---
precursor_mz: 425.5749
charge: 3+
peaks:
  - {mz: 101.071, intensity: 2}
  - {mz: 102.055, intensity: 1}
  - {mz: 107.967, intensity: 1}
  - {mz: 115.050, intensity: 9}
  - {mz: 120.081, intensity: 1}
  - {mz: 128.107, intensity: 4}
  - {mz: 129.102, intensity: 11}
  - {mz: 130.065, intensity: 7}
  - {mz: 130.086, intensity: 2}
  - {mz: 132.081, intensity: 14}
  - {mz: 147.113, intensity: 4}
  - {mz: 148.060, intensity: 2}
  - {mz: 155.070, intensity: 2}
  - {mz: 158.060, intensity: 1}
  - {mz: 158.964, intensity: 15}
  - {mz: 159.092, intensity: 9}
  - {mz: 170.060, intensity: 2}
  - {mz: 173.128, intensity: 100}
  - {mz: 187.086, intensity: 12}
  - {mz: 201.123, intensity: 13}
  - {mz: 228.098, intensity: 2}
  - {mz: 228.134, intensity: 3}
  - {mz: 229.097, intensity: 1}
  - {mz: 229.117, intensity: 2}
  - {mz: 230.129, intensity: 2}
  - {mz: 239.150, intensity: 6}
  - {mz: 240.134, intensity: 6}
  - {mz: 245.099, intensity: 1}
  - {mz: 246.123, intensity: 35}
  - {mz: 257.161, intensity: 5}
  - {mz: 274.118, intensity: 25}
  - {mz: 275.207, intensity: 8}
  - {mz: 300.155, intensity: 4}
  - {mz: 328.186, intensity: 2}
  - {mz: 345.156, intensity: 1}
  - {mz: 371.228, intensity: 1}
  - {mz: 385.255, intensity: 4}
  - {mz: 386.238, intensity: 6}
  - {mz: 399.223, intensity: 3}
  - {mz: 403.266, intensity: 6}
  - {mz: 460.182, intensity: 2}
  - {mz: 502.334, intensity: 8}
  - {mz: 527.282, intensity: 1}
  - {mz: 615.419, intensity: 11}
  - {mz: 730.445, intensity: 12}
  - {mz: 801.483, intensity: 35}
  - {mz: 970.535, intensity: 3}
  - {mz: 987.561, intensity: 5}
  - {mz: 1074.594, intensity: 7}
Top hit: SLSWADLVQKK (confidence 0.99)
Mods: none
Formula: C58H95N15O17
Precursor error: -0.1 ppm
Backbone bonds with an ion: 9 of 10
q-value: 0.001
Protein's organism: Homo sapiens
Precursor neutral mass: 1273.703 Da
Residues the ladder does not order: S1-L2
What each peak is:
| m/z | ion |
|---|---|
| 147.113 | y1+ |
| 275.207 | y2+ |
| 403.266 | y3+ |
| 502.334 | y4+ |
| 615.419 | y5+ |
| 730.445 | y6+ |
| 801.483 | y7+ |
| 987.561 | y8+ |
| 1074.594 | y9+ |
| 201.123 | b2+ |
| 129.102 | y1-H2O+ |
| 130.086 | y1-NH3+ |
| 385.255 | y3-H2O+ |
| 386.238 | y3-NH3+ |
| 970.535 | y8-NH3+ |
| 173.128 | a2+ |
| 228.134 | VQ internal |
| 229.117 | DL internal |
| 246.123 | SW-CO internal |
| 257.161 | QK internal |
| 274.118 | SW internal |
| 300.155 | ADL internal |
| 328.186 | DLV internal |
| 345.156 | SWA internal |
| 399.223 | ADLV internal |
| 460.182 | SWAD internal |
| 101.071 | imm Q |
| 159.092 | imm W |

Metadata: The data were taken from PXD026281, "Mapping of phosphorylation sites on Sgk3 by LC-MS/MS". In terms of species, the sample is from Homo sapiens. Sample conditions: strain: HEK 293T cells (expression host); material: purified recombinant Sgk3 protein; extract: GluC digest. Digest: Glu-C. The mass spectrometer was Q Exactive. Charge deconvolution was applied to those fragments whose charge was readable.